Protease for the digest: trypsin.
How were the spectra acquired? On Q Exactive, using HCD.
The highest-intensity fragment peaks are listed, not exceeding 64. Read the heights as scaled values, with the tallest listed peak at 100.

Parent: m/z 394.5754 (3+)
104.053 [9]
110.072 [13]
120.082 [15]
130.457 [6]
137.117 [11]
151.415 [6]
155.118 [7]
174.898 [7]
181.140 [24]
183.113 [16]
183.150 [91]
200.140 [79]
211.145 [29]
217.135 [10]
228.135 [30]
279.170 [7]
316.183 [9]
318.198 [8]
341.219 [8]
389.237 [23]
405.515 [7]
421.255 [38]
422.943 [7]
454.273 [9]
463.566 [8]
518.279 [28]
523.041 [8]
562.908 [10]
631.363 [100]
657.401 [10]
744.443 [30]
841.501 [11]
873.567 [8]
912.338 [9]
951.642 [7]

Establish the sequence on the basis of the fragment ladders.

The 3+ precursor ion, m/z 394.5754, has neutral mass 1180.704 Da.

y series, C-terminal residue first, counted from water plus a proton (19.018):
y1 181.140: +162.122 = R(+6.02)
y2 318.198: +137.058 = H
y3 389.237: +71.039 = A
y4 518.279: +129.042 = E
y5 631.363: +113.084 = L/I
y6 744.443: +113.080 = L/I
y7 841.501: +97.058 = P
Step from the final y ion to the whole peptide (MH+): 340.21 = unidentified residues

b ions: N-terminus first, starting mass one proton (1.007):
b2 228.135: +227.128 = a gap that fits A + R, or L/I + N, or Q + V (order open)
b3 341.219: +113.084 = L/I

That gives (227.128 Da)LPLLEAHR(+6); these steps do not settle the rest. Mass does not tell L from I, so L stands for either.

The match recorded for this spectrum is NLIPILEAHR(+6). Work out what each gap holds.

227.128 = NL (calculated 227.127)
The whole peptide comes to 1180.702 Da, against 1180.704 measured.

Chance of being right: 99%
Peak labels: 110.072 is imm H, 181.140 is y1, 183.150 is internal IP-28, 200.140 is a2, 211.145 is internal IP, 228.135 is b2, 316.183 is y5^2, 318.198 is y2, 341.219 is b3, 389.237 is y3, 421.255 is y7^2, 518.279 is y4, 631.363 is y5, 744.443 is y6, 841.501 is y7